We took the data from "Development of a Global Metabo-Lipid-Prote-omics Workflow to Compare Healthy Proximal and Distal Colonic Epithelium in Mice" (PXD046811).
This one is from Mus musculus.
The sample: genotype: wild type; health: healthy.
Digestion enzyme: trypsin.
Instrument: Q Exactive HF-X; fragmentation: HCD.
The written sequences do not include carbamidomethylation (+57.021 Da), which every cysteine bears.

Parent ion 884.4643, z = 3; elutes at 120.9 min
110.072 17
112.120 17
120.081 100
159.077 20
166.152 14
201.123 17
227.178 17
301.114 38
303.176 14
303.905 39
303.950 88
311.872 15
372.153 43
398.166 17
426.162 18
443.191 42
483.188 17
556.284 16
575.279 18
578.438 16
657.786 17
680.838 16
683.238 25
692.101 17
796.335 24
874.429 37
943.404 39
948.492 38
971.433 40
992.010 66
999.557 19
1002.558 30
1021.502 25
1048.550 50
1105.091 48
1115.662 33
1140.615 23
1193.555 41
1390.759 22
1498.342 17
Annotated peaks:
303.176	y2 +QR
1002.558	y8
1115.662	y9 +L
1390.759	y11 +FQ
948.492	y15²⁺
992.010	y16²⁺ +S
1048.550	y17²⁺ +L
1105.091	y18²⁺ +L
1140.615	y19²⁺ +A
301.114	b3 +DAN
372.153	b4 +A
443.191	b5 +A
426.162	b5-NH3
159.077	a2
201.123	int. LS
120.081	imm(F)
Possible identities:
  DANAALLSNYEVFQLLTDLKEQR [0.90]
Modifications: none | Elemental formula: C117H187N31O39 | Theoretical neutral mass: 2650.3602 Da | Intensity explained: 50% | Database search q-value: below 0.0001 | Protein: DNA-directed RNA polymerase III subunit RPC9 (Crcp, O35427) | Location: 5-27 | Taxon: Mus musculus | Precursor neutral mass: 2650.371 Da | Residues the ladder does not order: D1-N3, N9-V12, F13-Q14, L16-E21, Q22-R23